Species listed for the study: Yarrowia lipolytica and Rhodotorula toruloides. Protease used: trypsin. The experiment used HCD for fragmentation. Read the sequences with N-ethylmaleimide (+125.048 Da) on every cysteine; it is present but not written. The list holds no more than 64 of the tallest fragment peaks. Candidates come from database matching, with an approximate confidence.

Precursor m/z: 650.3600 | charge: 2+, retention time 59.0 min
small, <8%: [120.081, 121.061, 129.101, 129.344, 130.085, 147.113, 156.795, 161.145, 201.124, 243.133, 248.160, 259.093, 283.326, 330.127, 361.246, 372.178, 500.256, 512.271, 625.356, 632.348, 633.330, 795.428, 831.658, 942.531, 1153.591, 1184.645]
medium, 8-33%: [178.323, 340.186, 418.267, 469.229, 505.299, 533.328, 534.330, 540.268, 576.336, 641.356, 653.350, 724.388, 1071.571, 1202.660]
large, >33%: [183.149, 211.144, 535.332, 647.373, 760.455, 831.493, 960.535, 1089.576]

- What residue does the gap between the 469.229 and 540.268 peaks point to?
  The gap is 71.039, which matches alanine (A), residue mass 71.037.

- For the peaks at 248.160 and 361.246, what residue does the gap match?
  Taking the difference yields 113.086, in agreement with leucine or isoleucine (L/I), residue mass 113.084.

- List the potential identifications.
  {"PLEEALAASGLTK": "very strong"}

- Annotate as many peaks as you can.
  y1-H2O: 129.101
y1-NH3: 130.085
y1: 147.113
a2: 183.149
b2: 211.144
internal LE: 243.133
y2: 248.160
internal EE: 259.093
internal EEA: 330.127
b3: 340.186
y3: 361.246
internal LEE: 372.178
y4: 418.267
b4: 469.229
y5: 505.299
a5: 512.271
b5: 540.268
y6: 576.336
a6: 625.356
precursor-H2O++: 641.356
y7: 647.373
b6: 653.350
b7: 724.388
y8: 760.455
b8: 795.428
y9: 831.493
y10-H2O: 942.531
y10: 960.535
y11-H2O: 1071.571
y11: 1089.576
y12-H2O: 1184.645
y12: 1202.660

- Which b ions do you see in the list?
  b2, b3, b4, b5, b6, b7 and b8.

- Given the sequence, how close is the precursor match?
  The expected m/z is 650.3614, making the error -2.1 ppm.

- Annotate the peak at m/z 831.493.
  m/z: 831.493 | Ion: y9 | Description: the last 9 residues (ALAASGLTK), charge 1+

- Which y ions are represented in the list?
  y1, y2, y3, y4, y5, y6, y7, y8, y9, y10, y11 and y12.